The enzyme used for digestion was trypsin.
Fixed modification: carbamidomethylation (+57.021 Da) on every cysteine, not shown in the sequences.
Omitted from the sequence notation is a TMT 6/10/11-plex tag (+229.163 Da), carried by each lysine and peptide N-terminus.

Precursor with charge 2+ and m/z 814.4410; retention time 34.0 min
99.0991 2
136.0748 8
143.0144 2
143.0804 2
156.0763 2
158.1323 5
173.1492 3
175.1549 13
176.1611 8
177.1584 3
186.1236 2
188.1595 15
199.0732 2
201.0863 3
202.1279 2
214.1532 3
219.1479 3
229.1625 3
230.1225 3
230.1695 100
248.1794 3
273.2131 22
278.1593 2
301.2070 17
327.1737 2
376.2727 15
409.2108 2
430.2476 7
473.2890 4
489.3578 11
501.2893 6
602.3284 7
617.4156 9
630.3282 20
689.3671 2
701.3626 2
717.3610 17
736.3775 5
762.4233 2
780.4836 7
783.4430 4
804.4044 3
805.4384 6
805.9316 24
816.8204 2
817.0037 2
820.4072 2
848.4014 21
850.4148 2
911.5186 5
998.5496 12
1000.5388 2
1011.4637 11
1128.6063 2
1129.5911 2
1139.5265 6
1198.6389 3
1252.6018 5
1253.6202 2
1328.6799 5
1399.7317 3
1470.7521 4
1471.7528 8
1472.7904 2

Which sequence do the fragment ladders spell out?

Precursor m/z 814.4410 at 2+ works out to 1626.867 Da neutral mass.

Reading from the C-terminal end, the y series starts at water plus a proton (19.018):
y1 376.2727: +357.2549 = K(+229.16)
y2 489.3578: +113.0851 = L/I
y3 617.4156: +128.0578 = Q
y4 780.4836: +163.0680 = Y
y5 911.5186: +131.0350 = M
y6 998.5496: +87.0310 = S
y8 1198.6389: +200.0893 = a gap, perhaps A + E
Mass difference, last y ion to MH+: 429.24 = a gap, perhaps A + E, after taking off the terminal +229.16

Reading from the N-terminal end, the b series starts at a proton (1.007):
b1 301.2070: +300.1997 = A with the terminal +229.16
b2 430.2476: +129.0406 = E
b3 501.2893: +71.0417 = A
b4 630.3282: +129.0389 = E
b5 717.3610: +87.0328 = S
b6 848.4014: +131.0404 = M
b7 1011.4637: +163.0623 = Y
b8 1139.5265: +128.0628 = Q
b9 1252.6018: +113.0753 = L/I
Difference between MH+ less water and the last b ion: 357.26 = K(+229.16)

Spectrum assigned to AEAESMYQIK (calc. 1626.869 Da). The mass differences alone cannot distinguish L from I.

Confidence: 0.99
Peak annotations: 376.2727 y1; 489.3578 y2; 617.4156 y3; 780.4836 y4; 911.5186 y5; 998.5496 y6; 1198.6389 y8; 301.2070 b1; 430.2476 b2; 501.2893 b3; 630.3282 b4; 717.3610 b5; 848.4014 b6; 1011.4637 b7; 1139.5265 b8; 1252.6018 b9; 273.2131 a1; 473.2890 a3; 689.3671 a5; 820.4072 a6; 805.4384 parent-H2O²⁺; 805.9316 parent-NH3²⁺; 201.0863 internal EA; 136.0748 Imm-Y; 230.1695 tag ion